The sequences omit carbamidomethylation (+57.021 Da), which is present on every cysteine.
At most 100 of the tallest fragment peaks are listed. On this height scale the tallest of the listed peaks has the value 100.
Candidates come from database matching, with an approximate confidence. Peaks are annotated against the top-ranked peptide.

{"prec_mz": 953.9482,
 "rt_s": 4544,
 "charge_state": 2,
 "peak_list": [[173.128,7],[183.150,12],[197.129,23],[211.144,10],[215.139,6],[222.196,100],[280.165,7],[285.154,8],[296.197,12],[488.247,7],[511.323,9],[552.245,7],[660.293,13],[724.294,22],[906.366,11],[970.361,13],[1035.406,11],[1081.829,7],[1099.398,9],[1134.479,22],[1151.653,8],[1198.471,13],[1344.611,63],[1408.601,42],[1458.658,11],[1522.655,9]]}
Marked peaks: 552.245 y_4, 724.294 y_6 +GD, 970.361 y_8 +MD, 1099.398 y_9 +E, 1198.471 y_10 +V, 1408.601 y_12 +PI, 1522.655 y_13 +N, 215.139 b_2 +IT, 488.247 y_4-CH4SO, 660.293 y_6-CH4SO, 906.366 y_8-CH4SO, 1035.406 y_9-CH4SO, 1134.479 y_10-CH4SO, 1344.611 y_12-CH4SO, 1458.658 y_13-CH4SO, 197.129 b_2-H2O, 296.197 b_3-H2O, 285.154 VAN internal
Top candidate: ITVANPIVEMDGDEM[+15.9949]TR [very strong]
Explained intensity: 65% | Organism: Cajanus cajan | Neutral mass: 1905.882 Da

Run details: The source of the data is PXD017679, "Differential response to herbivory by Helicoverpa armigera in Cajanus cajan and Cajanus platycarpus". The material is from Cajanus cajan. Sample conditions: material: leaf. Protein cleavage by trypsin. The measurements were made on Q Exactive HF.